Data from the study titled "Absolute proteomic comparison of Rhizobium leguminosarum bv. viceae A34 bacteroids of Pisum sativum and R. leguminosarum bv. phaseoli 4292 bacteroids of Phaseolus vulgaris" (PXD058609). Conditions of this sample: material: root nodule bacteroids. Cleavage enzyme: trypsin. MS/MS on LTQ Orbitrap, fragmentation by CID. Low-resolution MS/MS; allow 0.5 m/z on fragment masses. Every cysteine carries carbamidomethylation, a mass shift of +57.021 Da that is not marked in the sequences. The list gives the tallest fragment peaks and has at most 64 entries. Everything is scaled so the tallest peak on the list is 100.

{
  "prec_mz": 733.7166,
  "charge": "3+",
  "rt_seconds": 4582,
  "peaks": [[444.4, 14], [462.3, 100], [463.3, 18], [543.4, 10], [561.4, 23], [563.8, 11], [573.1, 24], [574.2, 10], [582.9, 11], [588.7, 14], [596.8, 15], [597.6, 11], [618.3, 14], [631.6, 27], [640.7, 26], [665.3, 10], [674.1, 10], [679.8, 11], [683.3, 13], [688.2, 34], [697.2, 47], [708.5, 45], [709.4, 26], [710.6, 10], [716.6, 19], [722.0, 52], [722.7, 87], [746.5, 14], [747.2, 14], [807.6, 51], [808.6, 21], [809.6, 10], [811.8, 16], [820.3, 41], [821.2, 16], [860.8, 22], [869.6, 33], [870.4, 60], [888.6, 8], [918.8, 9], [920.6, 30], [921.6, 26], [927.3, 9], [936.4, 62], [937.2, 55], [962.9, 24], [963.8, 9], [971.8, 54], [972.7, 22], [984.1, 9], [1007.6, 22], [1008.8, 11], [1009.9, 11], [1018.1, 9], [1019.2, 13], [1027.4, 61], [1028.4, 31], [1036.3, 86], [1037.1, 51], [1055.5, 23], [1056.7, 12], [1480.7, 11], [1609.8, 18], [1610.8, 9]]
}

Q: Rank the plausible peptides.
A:
  KEAPWNTLDHSLVFVPMSK (firm, 99%)

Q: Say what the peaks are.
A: y4 462.3, y5 561.4, y6 708.5, y7 807.6, y8 920.6, y9 1007.6, y10^2 573.1, y16^2 936.4, y17^2 971.8, y18^2 1036.3, b9 1055.5, b10^2 596.8, b11^2 640.7, b12^2 697.2, b13^2 746.5, b14^2 820.3, b15^2 869.6, b18^2 1027.4, y4-18 444.4, y5-18 543.4, b11-18^2 631.6, b18-18^2 1018.1, y4 iso1 463.3, y7 iso1 808.6

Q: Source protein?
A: DppA protein (dppA, Q9AE45, Rhizobium leguminosarum), residues 491 to 509 (shared; other genes: 1).

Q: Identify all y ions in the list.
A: y4, y5, y6, y7, y8, y9, y10, y16, y17 and y18.

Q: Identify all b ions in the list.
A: b9, b10, b11, b12, b13, b14, b15 and b18.

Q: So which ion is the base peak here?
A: The ion at m/z 462.3 is y4, corresponding to the last 4 residues (PMSK), charge 1+.